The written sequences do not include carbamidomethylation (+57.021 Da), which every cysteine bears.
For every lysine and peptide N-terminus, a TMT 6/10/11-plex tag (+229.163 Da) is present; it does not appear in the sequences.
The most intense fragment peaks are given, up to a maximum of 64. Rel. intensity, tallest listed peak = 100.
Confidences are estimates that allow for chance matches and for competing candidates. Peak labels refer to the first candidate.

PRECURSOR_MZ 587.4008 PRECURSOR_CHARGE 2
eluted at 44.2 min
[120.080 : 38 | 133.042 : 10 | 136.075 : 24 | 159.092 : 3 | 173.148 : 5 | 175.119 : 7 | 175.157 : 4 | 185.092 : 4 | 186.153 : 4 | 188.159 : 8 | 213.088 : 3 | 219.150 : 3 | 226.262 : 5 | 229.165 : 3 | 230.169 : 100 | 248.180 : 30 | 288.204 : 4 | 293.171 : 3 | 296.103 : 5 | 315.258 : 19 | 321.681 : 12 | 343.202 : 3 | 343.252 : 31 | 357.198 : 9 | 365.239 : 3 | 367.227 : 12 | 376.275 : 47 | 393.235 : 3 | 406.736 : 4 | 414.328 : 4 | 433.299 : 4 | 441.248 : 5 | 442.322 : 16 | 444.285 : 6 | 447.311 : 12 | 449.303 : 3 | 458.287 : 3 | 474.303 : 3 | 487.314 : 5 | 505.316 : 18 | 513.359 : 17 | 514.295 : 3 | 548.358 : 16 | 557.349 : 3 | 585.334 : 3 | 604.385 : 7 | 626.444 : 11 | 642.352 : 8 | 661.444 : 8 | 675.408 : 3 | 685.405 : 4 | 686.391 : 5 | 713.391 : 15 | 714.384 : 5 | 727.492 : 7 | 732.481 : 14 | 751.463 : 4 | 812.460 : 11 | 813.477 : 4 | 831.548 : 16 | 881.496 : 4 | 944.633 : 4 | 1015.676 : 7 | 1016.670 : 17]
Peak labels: {"y1 +K": 376.275, "y2 +A": 447.311, "y3 +T": 548.358, "y4 +L": 661.444, "y5 +A": 732.481, "y6 +V": 831.548, "b1 +I": 343.252, "b2 +V": 442.322, "b3 +A": 513.359, "b4 +L": 626.444, "b5 +T": 727.492, "a1": 315.258, "a2": 414.328, "cleaved tag": 230.169}
Candidate: IVALTAK
Confidence: 99%
Mods: only the fixed ones; Mass error: -2.4 ppm; Share of listed intensity explained: 47%; Cleavages seen: 6 of 6; Source protein: Homologous-pairing protein 2 homolog (PSMC3IP, Q9P2W1); Organism: Homo sapiens; Observed mass: 1172.787 Da; Order not shown by the fragments: none

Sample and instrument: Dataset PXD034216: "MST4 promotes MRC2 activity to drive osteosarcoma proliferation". The sample analysed here came from Homo sapiens. The protease here was trypsin. Instrument and fragmentation method: Orbitrap Fusion, HCD.